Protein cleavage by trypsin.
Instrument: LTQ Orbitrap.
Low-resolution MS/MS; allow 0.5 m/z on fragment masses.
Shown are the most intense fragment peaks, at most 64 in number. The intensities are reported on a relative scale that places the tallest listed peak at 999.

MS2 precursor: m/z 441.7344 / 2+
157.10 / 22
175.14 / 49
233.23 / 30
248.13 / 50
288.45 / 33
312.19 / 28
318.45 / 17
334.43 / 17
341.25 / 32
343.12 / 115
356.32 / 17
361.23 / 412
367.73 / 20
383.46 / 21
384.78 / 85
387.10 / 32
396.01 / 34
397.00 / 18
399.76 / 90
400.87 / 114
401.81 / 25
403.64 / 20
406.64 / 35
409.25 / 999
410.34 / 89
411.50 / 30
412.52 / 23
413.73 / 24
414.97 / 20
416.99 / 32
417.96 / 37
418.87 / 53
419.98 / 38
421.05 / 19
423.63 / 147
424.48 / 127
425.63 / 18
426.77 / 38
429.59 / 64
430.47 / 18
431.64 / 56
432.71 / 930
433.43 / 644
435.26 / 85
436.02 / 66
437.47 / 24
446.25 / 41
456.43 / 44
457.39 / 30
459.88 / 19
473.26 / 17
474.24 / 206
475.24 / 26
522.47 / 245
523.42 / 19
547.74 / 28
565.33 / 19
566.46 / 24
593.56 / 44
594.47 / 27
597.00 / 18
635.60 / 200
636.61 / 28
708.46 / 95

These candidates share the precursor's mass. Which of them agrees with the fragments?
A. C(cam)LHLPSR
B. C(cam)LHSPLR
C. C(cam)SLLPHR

C. b and y ions matched: 4 for A, 6 for B and 10 for C.

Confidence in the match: 0.98
Ions assigned: 175.14 [y1]; 248.13 [b2]; 312.19 [y2]; 343.12 [b3-H2O]; 361.23 [b3]; 409.25 [y3]; 410.34 [y3 13C]; 432.71 [parent-H2O++]; 474.24 [b4]; 475.24 [b4 13C]; 522.47 [y4]; 523.42 [y4 13C]; 635.60 [y5]; 636.61 [y5 13C]; 708.46 [b6]